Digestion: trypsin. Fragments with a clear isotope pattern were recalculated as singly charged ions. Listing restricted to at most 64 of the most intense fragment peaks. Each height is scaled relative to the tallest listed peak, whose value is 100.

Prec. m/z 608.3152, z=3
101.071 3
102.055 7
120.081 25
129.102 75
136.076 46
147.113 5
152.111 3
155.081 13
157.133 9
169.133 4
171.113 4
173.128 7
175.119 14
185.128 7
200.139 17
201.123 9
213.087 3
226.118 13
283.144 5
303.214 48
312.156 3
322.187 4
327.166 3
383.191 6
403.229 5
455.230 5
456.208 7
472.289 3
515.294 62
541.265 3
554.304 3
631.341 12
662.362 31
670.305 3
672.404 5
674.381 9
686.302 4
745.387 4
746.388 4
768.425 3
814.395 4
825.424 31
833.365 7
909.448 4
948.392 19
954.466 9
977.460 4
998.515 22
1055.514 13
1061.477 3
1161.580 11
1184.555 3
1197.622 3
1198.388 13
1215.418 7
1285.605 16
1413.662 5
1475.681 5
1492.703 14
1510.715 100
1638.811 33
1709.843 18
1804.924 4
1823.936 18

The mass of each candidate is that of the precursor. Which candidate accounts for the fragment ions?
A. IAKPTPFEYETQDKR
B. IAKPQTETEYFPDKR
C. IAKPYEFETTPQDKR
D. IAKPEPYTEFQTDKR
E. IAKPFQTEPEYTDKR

B = IAKPQTETEYFPDKR.

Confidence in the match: almost certain
Identified fragments: 1510.715 = y12+ | 515.294 = y4+ | 303.214 = y2+ | 136.076 = imm(Y) | 1638.811 = y13+ | 662.362 = y5+ | 825.424 = y6+ | 120.081 = imm(F) | 998.515 = b9+ | 1709.843 = y14+ | 200.139 = int(AK) | 1285.605 = y10+ | 1492.703 = y12-H2O+ | 175.119 = y1+ | 1055.514 = y8+ | 226.118 = int(PQ) | 1161.580 = b10+ | 954.466 = y7+ | 157.133 = a2+ | 185.128 = b2+ | 102.055 = imm(E) | 456.208 = int(PQTE) | 1413.662 = y11+ | 686.302 = int(PQTETE) | 327.166 = int(PQT) | 101.071 = imm(Q) | 152.111 = y2++ | 213.087 = int(PD) | 768.425 = b7+ | 1184.555 = y9+